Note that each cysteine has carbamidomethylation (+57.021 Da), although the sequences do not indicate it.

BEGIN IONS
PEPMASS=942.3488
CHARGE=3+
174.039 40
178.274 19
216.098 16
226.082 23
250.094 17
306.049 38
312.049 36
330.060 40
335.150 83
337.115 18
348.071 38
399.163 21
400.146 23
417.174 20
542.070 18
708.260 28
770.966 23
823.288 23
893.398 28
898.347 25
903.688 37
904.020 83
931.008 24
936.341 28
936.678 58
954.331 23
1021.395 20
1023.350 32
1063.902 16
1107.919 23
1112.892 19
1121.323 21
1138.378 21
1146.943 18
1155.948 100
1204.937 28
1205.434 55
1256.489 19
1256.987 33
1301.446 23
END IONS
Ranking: no peptide assigned
Observed mass: 2824.025 Da

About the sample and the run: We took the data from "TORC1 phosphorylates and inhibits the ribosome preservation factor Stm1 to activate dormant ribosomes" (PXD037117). The study's record names Saccharomyces cerevisiae and Homo sapiens. Conditions of this sample: extract: phosphopeptides (Fe(III)-IMAC enrichment). Measurements were performed with Orbitrap Fusion Lumos as the instrument.